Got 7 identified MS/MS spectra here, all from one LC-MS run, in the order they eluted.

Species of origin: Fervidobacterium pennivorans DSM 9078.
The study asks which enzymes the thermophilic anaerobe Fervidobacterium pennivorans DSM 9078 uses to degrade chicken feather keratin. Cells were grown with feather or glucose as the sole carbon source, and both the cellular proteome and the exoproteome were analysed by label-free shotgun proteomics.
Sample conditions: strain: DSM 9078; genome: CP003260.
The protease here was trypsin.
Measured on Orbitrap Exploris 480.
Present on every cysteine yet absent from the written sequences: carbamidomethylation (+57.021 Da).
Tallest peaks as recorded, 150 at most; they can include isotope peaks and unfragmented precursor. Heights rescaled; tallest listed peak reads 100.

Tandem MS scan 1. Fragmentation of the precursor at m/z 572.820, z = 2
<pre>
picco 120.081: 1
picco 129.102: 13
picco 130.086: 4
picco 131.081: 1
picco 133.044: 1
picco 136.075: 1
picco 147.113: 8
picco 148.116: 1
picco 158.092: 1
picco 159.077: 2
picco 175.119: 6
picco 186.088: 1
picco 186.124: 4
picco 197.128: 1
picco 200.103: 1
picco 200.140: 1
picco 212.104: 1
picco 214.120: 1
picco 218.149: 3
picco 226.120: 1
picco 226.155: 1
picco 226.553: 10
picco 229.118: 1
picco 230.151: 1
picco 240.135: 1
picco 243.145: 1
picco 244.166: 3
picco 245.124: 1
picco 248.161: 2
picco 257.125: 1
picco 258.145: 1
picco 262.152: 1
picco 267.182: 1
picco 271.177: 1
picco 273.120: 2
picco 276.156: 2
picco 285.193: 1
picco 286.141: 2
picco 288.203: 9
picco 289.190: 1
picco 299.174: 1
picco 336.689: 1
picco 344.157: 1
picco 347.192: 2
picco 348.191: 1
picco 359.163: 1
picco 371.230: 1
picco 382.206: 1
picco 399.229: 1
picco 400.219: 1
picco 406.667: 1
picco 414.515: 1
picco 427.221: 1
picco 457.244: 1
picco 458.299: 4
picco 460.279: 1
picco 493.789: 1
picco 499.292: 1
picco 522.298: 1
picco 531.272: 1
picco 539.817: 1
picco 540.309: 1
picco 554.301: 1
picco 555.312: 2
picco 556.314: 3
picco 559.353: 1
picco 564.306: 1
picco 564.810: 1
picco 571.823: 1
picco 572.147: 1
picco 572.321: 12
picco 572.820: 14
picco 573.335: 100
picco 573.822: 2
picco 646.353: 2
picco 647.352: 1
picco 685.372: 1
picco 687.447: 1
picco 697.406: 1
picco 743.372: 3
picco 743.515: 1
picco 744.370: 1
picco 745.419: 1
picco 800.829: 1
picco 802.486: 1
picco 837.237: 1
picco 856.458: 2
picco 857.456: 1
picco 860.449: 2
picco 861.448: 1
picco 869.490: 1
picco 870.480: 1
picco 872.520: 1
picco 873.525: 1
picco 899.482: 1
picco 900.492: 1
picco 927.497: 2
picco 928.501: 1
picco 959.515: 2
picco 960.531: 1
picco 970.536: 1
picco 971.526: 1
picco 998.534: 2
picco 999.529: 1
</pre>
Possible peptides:
#1 IREQSEIAAK, probability 98%
Theoretical neutral mass: 1143.6248 Da
Bond coverage: 4 of 9
Peak assignments: {"147.113": "y1", "218.149": "y2", "289.190": "y3", "743.372": "b6", "856.458": "b7", "927.497": "b8", "998.534": "b9", "129.102": "y1-H2O", "130.086": "y1-NH3", "200.140": "y2-H2O", "271.177": "y3-H2O", "382.206": "b3-NH3", "970.536": "a9", "564.306": "precursor-NH3(2+)", "572.820": "precursor(2+)", "148.116": "y1+i", "564.810": "precursor-NH3(2+)+i", "744.370": "b6+i", "857.456": "b7+i", "928.501": "b8+i", "999.529": "b9+i"}

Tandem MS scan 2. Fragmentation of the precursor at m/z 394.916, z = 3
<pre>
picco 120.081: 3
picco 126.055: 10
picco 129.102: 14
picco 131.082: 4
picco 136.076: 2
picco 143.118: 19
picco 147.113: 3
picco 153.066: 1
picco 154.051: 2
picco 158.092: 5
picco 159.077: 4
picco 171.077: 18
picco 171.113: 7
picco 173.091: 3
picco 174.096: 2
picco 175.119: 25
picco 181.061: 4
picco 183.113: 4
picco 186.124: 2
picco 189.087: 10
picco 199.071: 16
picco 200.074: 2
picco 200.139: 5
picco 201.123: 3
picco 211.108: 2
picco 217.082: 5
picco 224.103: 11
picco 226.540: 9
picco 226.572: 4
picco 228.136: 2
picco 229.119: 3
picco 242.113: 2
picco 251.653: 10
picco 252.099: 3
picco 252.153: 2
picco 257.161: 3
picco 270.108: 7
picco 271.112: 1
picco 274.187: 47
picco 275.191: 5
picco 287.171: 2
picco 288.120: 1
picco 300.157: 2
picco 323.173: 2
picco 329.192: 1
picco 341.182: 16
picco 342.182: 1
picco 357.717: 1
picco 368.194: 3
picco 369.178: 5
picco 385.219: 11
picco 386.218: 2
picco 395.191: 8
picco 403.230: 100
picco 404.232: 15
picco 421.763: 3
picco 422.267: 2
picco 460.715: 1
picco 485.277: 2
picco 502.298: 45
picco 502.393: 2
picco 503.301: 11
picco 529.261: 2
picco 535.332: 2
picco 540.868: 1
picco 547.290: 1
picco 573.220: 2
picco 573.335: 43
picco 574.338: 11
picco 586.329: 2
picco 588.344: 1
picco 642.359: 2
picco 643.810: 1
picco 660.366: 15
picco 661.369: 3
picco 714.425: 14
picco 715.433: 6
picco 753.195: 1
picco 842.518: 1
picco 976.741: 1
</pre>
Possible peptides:
#1 LNIKPSQVRK, probability 90%
Theoretical neutral mass: 1181.7244 Da
Bond coverage: 5 of 9
Peak assignments: {"147.113": "y1", "714.425": "y6", "357.717": "y6(2+)", "842.518": "y7", "421.763": "y7(2+)", "535.332": "y9(2+)", "228.136": "b2", "129.102": "y1-H2O", "257.161": "y4-NH3(2+)", "211.108": "b2-NH3", "200.139": "a2", "422.267": "y7(2+)+i", "715.433": "y6+i"}
Probably mixed in: ESAVEVR (2+, m/z 395.21): y1 175.119, b2 217.082, y2 274.187, b3 288.120, y3 403.230, y4 502.298, y5 573.335, y6 660.366

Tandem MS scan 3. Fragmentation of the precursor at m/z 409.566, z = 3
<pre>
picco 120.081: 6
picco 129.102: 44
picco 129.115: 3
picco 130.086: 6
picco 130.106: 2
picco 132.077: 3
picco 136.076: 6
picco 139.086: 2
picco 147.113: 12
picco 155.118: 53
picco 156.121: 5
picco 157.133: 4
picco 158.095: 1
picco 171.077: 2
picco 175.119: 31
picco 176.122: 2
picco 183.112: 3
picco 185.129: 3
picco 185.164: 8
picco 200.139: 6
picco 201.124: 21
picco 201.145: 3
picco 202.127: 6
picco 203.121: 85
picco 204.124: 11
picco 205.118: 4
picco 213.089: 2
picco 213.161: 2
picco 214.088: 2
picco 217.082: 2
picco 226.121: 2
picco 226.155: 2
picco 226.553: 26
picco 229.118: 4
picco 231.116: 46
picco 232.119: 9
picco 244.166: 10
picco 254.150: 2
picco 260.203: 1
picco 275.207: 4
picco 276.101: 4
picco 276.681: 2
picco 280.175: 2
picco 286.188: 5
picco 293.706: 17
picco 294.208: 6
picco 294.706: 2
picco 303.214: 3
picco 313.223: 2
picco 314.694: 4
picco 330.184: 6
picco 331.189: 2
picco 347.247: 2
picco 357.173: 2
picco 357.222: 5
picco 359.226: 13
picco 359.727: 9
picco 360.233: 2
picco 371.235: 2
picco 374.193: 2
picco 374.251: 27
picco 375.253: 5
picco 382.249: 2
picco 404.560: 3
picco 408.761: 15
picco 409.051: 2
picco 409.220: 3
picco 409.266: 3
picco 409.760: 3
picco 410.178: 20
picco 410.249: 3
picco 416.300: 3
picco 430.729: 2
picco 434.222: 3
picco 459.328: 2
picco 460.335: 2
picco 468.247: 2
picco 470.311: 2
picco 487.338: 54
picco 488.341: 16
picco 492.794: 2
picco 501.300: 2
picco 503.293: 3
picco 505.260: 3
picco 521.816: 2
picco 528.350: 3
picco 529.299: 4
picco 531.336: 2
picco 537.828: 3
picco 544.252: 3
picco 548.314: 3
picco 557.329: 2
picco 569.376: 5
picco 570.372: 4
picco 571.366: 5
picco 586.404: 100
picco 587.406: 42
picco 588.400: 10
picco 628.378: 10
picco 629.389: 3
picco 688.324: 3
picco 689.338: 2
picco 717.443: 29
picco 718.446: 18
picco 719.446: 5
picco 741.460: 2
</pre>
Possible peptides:
#1 NQDKLPDKIR, probability 85%
Theoretical neutral mass: 1225.6779 Da
Bond coverage: 5 of 9
Peak assignments: {"175.119": "y1", "416.300": "y3", "628.378": "y5", "314.694": "y5(2+)", "741.460": "y6", "371.235": "y6(2+)", "492.794": "y8(2+)", "158.095": "y1-NH3", "200.139": "y3-NH3(2+)", "548.314": "y9-NH3(2+)", "129.115": "immonium R", "176.122": "y1+i"}

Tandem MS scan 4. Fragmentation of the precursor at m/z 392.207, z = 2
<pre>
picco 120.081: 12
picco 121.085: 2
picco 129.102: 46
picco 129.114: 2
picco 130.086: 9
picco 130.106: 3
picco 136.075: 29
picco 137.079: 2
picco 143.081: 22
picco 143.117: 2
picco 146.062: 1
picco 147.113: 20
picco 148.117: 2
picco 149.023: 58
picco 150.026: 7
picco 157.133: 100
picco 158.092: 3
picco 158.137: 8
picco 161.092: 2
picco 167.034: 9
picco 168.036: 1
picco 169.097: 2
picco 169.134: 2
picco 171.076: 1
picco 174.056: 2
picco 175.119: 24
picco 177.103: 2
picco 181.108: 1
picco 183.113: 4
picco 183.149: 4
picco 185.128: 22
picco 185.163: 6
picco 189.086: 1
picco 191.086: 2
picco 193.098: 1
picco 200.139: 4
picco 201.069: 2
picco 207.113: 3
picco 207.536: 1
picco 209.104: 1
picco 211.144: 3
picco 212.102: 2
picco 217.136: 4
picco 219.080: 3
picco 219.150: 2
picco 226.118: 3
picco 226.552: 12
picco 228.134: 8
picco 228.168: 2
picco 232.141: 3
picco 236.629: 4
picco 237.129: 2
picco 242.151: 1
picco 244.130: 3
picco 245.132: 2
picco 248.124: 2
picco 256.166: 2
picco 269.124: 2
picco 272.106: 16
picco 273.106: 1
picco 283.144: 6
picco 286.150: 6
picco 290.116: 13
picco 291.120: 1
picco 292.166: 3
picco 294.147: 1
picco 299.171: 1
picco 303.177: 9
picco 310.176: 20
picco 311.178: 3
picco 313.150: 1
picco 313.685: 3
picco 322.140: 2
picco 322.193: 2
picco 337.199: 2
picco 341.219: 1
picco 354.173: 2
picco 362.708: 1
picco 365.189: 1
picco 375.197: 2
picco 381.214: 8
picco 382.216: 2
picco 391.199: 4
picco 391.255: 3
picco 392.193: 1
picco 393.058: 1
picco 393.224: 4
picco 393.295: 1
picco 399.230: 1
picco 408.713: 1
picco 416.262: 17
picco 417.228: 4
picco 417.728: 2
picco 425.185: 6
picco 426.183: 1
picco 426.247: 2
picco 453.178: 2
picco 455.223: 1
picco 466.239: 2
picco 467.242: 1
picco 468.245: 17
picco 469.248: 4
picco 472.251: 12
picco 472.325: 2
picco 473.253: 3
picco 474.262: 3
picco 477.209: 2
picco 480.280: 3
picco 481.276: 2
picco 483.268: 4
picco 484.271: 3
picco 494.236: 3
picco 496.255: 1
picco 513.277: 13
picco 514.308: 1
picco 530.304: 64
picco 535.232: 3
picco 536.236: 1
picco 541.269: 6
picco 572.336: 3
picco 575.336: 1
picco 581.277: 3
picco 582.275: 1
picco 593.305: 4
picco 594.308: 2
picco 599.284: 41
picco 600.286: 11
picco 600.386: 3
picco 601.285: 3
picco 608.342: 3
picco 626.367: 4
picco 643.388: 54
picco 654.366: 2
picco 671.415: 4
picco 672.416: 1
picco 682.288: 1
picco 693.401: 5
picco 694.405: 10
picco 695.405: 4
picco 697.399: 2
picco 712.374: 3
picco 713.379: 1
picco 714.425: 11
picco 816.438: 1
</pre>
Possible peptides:
#1 AIMSAYK, probability 99%
Theoretical neutral mass: 782.3997 Da
Bond coverage: 6 of 6
Peak assignments: {"147.113": "y1", "310.176": "y2", "381.214": "y3", "468.245": "y4", "599.284": "y5", "712.374": "y6", "185.128": "b2", "129.102": "y1-H2O", "130.086": "y1-NH3", "292.166": "y2-H2O", "581.277": "y5-H2O", "157.133": "a2", "272.106": "internal-MSA-H2O", "290.116": "internal-MSA", "322.140": "internal-SAY", "453.178": "internal-MSAY", "136.075": "immonium Y", "130.106": "y1-H2O+i", "137.079": "immonium Y+i", "148.117": "y1+i", "158.137": "a2+i", "291.120": "internal-MSA+i", "311.178": "y2+i", "382.216": "y3+i", "469.248": "y4+i", "582.275": "y5-H2O+i", "600.286": "y5+i", "601.285": "y5+2i", "713.379": "y6+i"}

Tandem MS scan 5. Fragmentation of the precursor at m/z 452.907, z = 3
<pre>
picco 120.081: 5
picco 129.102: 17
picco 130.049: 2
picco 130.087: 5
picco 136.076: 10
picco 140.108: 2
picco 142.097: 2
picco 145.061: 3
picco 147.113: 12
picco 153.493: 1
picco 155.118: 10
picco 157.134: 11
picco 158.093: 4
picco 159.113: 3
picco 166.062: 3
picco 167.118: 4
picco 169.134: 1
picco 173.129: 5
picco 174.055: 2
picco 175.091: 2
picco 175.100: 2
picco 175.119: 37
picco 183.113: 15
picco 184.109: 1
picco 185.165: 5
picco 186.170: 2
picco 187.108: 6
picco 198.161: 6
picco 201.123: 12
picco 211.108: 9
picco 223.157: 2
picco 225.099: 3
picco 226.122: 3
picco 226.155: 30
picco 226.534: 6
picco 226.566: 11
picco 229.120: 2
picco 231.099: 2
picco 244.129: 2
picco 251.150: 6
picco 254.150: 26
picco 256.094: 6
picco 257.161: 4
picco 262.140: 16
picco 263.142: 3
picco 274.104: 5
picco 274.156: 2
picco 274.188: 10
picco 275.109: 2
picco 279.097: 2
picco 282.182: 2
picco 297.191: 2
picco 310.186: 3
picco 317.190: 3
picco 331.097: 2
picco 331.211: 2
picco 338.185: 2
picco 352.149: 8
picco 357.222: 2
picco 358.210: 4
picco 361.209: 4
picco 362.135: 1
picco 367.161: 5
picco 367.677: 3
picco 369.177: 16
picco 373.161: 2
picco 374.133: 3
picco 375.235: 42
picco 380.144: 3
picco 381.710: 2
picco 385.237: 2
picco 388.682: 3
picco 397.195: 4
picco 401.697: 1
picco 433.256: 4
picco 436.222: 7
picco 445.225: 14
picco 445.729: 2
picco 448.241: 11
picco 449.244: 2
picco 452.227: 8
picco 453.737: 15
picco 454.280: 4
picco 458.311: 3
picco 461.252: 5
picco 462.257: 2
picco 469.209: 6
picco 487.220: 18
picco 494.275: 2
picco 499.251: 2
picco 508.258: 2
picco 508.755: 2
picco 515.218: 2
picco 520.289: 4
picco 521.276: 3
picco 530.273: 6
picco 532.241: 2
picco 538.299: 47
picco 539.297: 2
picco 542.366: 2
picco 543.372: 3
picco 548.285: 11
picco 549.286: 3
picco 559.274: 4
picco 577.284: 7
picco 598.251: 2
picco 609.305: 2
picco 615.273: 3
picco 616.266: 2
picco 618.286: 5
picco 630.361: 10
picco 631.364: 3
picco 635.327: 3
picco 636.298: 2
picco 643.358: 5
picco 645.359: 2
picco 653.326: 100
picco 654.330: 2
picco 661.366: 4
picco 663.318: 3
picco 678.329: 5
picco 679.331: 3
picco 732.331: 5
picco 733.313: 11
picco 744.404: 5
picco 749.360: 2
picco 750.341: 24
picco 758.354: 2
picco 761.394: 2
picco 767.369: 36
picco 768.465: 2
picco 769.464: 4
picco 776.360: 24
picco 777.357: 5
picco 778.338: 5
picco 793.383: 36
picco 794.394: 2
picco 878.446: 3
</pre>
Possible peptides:
#1 EVIHSLTESVDK, probability 90%
Theoretical neutral mass: 1355.6933 Da
Bond coverage: 9 of 11
Peak assignments: {"147.113": "y1", "262.140": "y2", "361.209": "y3", "448.241": "y4", "577.284": "y5", "678.329": "y6", "878.446": "y8", "508.258": "y9(2+)", "229.120": "b2", "548.285": "b10(2+)", "129.102": "y1-H2O", "130.087": "y1-NH3", "244.129": "y2-H2O", "559.274": "y5-H2O", "499.251": "y9-H2O(2+)", "211.108": "b2-H2O", "461.252": "b4-H2O", "661.366": "b6-H2O", "381.710": "b7-H2O(2+)", "201.123": "a2", "263.142": "y2+i", "449.244": "y4+i", "462.257": "b4-H2O+i", "508.755": "y9(2+)+i", "679.331": "y6+i"}

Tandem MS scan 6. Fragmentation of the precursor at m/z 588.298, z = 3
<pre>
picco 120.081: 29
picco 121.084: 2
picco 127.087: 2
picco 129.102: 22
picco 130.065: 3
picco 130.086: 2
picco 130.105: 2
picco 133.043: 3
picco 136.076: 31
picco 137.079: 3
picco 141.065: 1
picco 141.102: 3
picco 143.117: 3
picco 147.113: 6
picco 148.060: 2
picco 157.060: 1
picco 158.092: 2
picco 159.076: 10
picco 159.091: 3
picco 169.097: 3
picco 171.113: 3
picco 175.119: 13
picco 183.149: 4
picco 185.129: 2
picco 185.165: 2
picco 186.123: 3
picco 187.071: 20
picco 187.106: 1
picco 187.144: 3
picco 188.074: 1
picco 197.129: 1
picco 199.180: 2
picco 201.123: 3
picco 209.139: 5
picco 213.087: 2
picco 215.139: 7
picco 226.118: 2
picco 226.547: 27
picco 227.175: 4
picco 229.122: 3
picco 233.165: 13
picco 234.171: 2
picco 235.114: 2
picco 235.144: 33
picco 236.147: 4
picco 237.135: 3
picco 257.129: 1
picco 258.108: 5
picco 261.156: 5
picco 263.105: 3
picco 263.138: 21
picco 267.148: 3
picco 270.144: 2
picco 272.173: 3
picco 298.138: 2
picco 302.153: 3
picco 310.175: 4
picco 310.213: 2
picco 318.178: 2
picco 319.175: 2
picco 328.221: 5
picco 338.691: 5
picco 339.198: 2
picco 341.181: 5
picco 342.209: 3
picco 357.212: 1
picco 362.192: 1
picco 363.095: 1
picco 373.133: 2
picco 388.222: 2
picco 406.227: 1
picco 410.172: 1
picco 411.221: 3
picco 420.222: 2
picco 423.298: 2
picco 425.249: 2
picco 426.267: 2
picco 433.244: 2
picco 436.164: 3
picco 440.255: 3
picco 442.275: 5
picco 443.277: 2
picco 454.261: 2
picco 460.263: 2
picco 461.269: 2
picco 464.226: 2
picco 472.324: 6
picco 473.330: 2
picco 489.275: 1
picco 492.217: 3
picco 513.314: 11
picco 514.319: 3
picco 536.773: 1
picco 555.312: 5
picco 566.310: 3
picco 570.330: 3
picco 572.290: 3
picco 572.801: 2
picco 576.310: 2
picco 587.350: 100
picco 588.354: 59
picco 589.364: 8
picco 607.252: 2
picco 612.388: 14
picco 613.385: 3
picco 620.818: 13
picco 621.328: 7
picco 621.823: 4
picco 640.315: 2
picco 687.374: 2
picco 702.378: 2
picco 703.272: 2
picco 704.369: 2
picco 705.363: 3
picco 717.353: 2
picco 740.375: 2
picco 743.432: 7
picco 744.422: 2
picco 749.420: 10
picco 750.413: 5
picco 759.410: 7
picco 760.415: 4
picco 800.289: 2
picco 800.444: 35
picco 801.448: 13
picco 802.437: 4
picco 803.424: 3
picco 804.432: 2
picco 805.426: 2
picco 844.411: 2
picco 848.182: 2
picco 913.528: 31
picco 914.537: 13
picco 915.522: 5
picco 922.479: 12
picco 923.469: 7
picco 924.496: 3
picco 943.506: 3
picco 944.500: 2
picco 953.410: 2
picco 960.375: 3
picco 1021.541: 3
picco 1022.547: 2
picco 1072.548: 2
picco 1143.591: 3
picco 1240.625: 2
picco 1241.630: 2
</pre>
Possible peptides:
#1 IFFDPAEGHPQITYK, probability 99%
Theoretical neutral mass: 1761.8726 Da
Bond coverage: 9 of 14
Peak assignments: {"147.113": "y1", "310.175": "y2", "411.221": "y3", "749.420": "y6", "943.506": "y8", "1072.548": "y9", "536.773": "y9(2+)", "1143.591": "y10", "572.290": "y10(2+)", "1240.625": "y11", "620.818": "y11(2+)", "261.156": "b2", "129.102": "y1-H2O", "130.086": "y1-NH3", "318.178": "y5-NH3(2+)", "233.165": "a2", "258.108": "internal-AEG", "298.138": "internal-PAE", "410.172": "internal-FFD", "492.217": "internal-PAEGH", "120.081": "immonium F", "136.076": "immonium Y", "121.084": "immonium F+i", "130.105": "y1-H2O+i", "137.079": "immonium Y+i", "234.171": "a2+i", "1241.630": "y11+i"}
Probably mixed in: HVDLM[Oxidation]KVYGIEWVR (3+, m/z 587.64): y1 175.119, b2 237.135, y3 460.263, b6 740.375, y6 759.410, y7 922.479, y8 1021.541

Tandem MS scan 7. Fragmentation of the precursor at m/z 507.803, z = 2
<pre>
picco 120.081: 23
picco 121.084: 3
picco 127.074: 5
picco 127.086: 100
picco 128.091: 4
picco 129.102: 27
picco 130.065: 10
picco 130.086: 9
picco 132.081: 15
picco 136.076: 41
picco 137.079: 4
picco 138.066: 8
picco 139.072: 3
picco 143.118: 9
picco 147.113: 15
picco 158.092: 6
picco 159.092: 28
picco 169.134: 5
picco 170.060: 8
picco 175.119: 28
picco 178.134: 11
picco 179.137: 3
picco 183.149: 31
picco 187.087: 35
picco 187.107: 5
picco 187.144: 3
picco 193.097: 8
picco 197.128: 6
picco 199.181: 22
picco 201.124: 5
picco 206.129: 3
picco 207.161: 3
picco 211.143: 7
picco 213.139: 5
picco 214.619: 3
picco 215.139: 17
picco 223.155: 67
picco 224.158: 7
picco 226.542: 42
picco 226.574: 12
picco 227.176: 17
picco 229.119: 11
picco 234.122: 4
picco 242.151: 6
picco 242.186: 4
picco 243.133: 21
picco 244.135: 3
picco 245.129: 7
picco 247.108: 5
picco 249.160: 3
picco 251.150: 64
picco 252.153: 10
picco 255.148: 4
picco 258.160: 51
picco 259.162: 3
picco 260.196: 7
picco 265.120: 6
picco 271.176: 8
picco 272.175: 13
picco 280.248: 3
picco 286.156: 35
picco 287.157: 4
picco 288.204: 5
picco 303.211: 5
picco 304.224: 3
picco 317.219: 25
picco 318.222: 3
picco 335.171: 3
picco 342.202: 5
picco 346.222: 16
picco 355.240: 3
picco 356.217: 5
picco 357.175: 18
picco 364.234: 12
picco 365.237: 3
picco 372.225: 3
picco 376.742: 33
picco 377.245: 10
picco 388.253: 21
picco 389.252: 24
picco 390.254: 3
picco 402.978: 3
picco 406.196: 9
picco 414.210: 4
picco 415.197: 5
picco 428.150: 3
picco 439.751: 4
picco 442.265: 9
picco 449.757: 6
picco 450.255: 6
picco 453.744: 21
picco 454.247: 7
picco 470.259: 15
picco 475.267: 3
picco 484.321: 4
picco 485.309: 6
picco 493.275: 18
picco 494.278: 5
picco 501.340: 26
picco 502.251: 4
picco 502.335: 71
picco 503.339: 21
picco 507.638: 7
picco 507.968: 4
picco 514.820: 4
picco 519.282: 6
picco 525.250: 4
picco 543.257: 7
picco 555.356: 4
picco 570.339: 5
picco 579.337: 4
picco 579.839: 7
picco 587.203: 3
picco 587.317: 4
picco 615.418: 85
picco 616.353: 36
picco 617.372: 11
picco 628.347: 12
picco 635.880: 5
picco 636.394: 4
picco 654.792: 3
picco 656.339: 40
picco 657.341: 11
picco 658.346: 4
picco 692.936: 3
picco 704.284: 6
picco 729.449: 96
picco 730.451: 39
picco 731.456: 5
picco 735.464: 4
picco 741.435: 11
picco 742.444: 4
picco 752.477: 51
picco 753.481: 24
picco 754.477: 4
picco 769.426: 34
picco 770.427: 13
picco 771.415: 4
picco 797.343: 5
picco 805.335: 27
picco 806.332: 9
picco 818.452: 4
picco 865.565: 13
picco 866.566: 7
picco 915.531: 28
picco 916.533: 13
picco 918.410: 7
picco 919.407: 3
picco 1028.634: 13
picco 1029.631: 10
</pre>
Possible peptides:
#1 VWIDIAGLK, probability 99%
Theoretical neutral mass: 1013.5910 Da
Bond coverage: 7 of 8
Peak assignments: {"147.113": "y1", "260.196": "y2", "317.219": "y3", "388.253": "y4", "501.340": "y5", "729.449": "y7", "915.531": "y8", "286.156": "b2", "129.102": "y1-H2O", "130.086": "y1-NH3", "242.186": "y2-H2O", "449.757": "y8-NH3(2+)", "258.160": "a2", "242.151": "internal-IAG", "342.202": "internal-IDI", "357.175": "internal-DIAG", "415.197": "internal-WID", "159.092": "immonium W", "259.162": "a2+i", "287.157": "b2+i", "318.222": "y3+i", "450.255": "y8-NH3(2+)+i", "730.451": "y7+i", "731.456": "y7+2i", "916.533": "y8+i"}
Probably mixed in: HLIEYLHLLTLR (3+, m/z 507.64): y1 175.119, b2 251.150, y2 288.204, b3 364.234, y3 389.252, b4 493.275, y4 502.335, y5 615.418, b5 656.339, y6 752.477, b6 769.426, y7 865.565